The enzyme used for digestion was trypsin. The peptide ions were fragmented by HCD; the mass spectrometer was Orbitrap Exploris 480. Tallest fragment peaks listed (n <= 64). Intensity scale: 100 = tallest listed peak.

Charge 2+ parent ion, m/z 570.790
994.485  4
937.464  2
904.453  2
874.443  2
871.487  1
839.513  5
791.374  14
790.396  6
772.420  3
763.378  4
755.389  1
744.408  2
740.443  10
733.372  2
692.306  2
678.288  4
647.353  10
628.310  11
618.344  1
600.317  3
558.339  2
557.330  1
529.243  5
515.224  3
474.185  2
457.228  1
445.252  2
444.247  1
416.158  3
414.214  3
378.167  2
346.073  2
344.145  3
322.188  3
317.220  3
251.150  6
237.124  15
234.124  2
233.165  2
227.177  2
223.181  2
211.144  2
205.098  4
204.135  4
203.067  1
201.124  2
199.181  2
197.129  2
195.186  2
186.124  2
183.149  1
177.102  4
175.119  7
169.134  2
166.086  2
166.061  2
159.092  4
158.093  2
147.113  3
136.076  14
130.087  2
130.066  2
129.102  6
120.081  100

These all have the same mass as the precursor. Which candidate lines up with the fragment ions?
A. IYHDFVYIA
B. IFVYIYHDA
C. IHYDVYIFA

(C)
How many b and y ions match? 2 for A, 0 for B and 7 for C.

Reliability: 0.98
Interpreted peaks: 120.081 [Imm-F], 237.124 [y2], 791.374 [b6], 136.076 [Imm-Y], 628.310 [b5], 251.150 [b2], 529.243 [b4], 763.378 [a6], 600.317 [a5], 414.214 [b3], 515.224 [internal-HYDV], 416.158 [internal-HYD], 378.167 [internal-YDV], 904.453 [b7]